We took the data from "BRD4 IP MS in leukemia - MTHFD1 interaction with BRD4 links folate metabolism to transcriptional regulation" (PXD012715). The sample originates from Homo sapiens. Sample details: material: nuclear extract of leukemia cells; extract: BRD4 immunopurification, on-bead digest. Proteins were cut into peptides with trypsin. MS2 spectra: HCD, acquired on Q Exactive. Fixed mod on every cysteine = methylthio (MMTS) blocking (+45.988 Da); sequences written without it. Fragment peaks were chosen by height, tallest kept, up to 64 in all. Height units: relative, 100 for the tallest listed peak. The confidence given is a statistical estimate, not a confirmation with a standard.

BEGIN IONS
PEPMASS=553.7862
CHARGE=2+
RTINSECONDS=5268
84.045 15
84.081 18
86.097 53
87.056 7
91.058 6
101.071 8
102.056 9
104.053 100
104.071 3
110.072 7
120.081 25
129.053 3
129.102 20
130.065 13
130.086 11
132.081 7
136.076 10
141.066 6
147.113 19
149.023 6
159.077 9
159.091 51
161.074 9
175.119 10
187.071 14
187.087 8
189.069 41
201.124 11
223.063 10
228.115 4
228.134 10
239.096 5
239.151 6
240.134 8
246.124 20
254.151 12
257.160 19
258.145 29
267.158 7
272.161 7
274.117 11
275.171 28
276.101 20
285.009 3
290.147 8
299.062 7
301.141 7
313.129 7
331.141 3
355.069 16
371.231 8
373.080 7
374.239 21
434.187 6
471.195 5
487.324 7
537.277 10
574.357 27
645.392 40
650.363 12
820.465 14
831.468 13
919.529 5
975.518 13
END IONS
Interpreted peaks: 147.11 y1 +K | 275.17 y2 +Q | 374.24 y3 +V | 487.32 y4 +L | 574.36 y5 +S | 645.39 y6 +A | 831.47 y7 +W | 975.52 y9 +GS | 189.07 b2 +MG | 276.10 b3 +S | 129.10 y1-H2O | 130.09 y1-NH3 | 257.16 y2-H2O | 258.15 y2-NH3 | 161.07 a2 | 141.07 int AS-H2O | 159.08 int AS | 201.12 int SL | 228.13 int VQ | 246.12 int SW-CO | 254.15 int ASL-H2O | 272.16 int ASL | 274.12 int SW | 313.13 int GSW-H2O | 331.14 int GSW | 371.23 int ASLV | 84.05 imm. Q-NH3 | 84.08 imm. K-NH3 | 86.10 imm. L/I | 101.07 imm. Q | 104.05 imm. M | 159.09 imm. W
Best candidate: MGSWASLVQK (firm, 99%)
Chemical formula: C49H79N13O14S; Theoretical neutral mass: 1105.5590 Da; Precursor error: -1.1 ppm; Protein: Bromodomain-containing protein 4 (BRD4, O60885); Position in protein: 1199-1208; Organism: Homo sapiens; Observed mass: 1105.558 Da; Peptide ends: one end was not made by the enzyme; Stretches of unproven order: none